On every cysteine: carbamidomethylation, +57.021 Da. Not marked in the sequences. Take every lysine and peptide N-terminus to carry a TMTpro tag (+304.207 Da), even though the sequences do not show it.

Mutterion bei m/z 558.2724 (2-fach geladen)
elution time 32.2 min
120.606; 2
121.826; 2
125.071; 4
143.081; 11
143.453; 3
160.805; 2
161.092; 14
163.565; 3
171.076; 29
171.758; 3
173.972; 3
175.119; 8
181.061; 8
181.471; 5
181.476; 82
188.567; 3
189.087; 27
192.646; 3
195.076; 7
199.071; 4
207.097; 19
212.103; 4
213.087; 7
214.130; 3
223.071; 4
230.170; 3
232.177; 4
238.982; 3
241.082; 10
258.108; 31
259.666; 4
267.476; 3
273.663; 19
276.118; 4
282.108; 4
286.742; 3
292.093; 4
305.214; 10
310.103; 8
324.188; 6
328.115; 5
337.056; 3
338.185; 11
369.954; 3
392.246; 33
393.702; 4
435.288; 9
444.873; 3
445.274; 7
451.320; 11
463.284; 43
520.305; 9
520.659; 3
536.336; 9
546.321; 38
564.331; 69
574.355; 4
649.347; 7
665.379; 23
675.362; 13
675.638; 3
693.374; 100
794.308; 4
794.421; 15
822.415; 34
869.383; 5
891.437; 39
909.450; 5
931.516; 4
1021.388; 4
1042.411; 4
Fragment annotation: [(207.10, "y2"), (392.25, "b1"), (463.28, "b2"), (564.33, "b3"), (693.37, "b4"), (822.42, "b5"), (909.45, "b6"), (189.09, "y2-18"), (276.12, "y3-18"), (445.27, "b2-18"), (546.32, "b3-18"), (675.36, "b4-18"), (891.44, "b6-18"), (435.29, "a2"), (536.34, "a3"), (665.38, "a4"), (794.42, "a5"), (305.21, "cleaved tag")]
Top candidate: SATEESTS
Posterior probability: 0.99
PTMs: only the fixed ones; Molecular formula: C38[13C]7H75N9[15N]2O21; Precursor error: -1.1 ppm; Matched intensity: 55%; Bonds covered: 6 of 7; Organism: Mus musculus; Stretches of unproven order: T7-S8

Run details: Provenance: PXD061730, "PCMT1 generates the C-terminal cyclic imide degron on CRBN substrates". Species listed for the study: Homo sapiens and Mus musculus. Recorded for this sample: run type: fraction series; material: hippocampus; tmt channels: wild type and Crbn knockout mice (4 each); fraction: 7. Enzyme used for proteolysis: trypsin. Fragmentation by HCD; spectra measured on Orbitrap Eclipse.